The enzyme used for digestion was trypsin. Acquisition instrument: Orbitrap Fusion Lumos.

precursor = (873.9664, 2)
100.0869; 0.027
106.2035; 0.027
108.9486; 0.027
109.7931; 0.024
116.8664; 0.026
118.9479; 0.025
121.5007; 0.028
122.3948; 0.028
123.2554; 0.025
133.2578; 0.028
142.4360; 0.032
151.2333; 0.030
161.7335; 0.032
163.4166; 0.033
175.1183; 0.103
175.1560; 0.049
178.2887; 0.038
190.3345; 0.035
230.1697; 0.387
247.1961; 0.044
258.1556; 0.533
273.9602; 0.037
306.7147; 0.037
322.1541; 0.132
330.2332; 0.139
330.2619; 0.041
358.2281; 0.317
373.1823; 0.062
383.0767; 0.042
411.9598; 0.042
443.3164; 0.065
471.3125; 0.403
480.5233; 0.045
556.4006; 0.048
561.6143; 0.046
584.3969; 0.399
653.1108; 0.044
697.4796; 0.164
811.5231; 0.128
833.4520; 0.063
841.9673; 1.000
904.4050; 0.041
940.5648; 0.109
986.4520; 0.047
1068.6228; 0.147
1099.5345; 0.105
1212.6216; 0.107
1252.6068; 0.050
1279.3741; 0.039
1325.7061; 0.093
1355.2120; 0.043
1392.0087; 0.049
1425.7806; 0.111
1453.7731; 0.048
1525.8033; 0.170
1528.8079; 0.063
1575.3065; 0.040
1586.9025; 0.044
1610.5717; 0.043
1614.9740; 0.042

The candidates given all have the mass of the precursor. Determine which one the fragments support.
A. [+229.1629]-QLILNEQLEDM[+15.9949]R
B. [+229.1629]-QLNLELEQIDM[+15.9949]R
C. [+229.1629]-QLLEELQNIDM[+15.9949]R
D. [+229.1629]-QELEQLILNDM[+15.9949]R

Answer: A
b and y ions that find a matching peak: 10 for A, 6 for B, 6 for C and 4 for D.

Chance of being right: 99%
Identified fragments: parent-CH4SO²⁺ = 841.9673, y(2)-CH4SO = 258.1556, b(2) = 471.3125, b(3) = 584.3969, whole tag = 230.1697, b(1) = 358.2281, b(4) = 697.4796, b(7) = 1068.6228, a(1) = 330.2332, y(2) = 322.1541, b(5) = 811.5231, b(10) = 1425.7806, b(6) = 940.5648, y(10)-CH4SO = 1212.6216, y(9)-CH4SO = 1099.5345, y(1) = 175.1183, y(11)-CH4SO = 1325.7061, a(2) = 443.3164, y(3)-CH4SO = 373.1823, a(3) = 556.4006, y(8)-CH4SO = 986.4520